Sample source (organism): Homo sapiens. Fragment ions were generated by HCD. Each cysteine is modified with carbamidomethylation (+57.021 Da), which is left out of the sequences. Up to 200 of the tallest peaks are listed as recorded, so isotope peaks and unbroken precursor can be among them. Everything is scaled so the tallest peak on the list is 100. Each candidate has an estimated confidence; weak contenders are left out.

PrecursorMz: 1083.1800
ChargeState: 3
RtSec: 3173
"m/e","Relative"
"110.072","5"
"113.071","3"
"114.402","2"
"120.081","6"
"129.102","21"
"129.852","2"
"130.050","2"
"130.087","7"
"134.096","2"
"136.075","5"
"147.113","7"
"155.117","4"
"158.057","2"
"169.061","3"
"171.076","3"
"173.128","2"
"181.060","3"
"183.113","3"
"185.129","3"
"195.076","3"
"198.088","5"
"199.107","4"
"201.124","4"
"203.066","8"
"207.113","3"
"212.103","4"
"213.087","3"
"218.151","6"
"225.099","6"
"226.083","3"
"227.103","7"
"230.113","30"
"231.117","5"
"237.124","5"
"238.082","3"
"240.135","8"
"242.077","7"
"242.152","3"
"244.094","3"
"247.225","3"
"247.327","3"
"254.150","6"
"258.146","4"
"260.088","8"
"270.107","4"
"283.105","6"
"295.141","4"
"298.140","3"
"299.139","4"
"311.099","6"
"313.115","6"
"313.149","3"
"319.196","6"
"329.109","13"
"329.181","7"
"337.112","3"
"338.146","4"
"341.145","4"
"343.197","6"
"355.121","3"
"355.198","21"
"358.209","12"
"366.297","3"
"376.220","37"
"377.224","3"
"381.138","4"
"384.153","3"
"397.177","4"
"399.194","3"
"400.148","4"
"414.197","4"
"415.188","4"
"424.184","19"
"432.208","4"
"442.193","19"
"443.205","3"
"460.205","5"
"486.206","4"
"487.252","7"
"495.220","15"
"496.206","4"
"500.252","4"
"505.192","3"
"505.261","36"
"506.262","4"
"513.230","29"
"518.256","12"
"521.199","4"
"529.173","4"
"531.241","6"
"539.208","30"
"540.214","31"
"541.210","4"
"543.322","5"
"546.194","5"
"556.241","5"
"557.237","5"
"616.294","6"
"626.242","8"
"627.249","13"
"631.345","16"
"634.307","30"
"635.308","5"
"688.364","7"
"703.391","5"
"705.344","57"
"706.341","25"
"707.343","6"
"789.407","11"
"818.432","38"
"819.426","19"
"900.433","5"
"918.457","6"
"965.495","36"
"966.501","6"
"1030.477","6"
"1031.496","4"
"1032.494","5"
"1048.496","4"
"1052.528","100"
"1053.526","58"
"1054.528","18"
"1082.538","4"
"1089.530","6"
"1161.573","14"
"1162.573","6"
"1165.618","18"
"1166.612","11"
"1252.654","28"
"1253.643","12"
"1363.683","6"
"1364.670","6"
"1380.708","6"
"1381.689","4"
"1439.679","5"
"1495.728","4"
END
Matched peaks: 147.11 is y_1+ +K | 218.15 is y_2+ +A | 319.20 is y_3+ +T | 376.22 is y_4+ +G | 505.26 is y_5+ +E | 634.31 is y_6+ +E | 705.34 is y_7+ +A | 818.43 is y_8+ +L | 965.50 is y_9+ +F | 1052.53 is y_10+ +S | 1165.62 is y_11+ +I | 1252.65 is y_12+ +S | 1380.71 is y_13+ +Q | 1495.73 is y_14+ +D | 129.10 is y_1-H2O+ | 130.09 is y_1-NH3+ | 201.12 is y_2-NH3+ | 358.21 is y_4-H2O+ | 487.25 is y_5-H2O+ | 616.29 is y_6-H2O+ | 518.26 is y_10-NH3++ | 1363.68 is y_13-NH3+ | 1032.49 is b_8-H2O+ | 185.13 is int(LA) | 212.10 is int(GTA-H2O) | 230.11 is int(GTA) | 244.09 is int(DQ) | 329.18 is int(QSI) | 120.08 is imm(F) | 136.08 is imm(Y) | 231.12 is int(GTA) 13C | 377.22 is y_4+ 13C | 506.26 is y_5+ 13C | 635.31 is y_6+ 13C | 706.34 is y_7+ 13C | 707.34 is y_7+ 13C2 | 966.50 is y_9+ 13C | 1053.53 is y_10+ 13C | 1054.53 is y_10+ 13C2 | 1166.61 is y_11+ 13C
Potential peptides:
1. (ac)-ICAKSERYIGTEGGGMDQSISFLAEEGTAK: moderate, 70%
2. ICAK(ac)SERYIGTEGGGMDQSISFLAEEGTAK: very low, 20%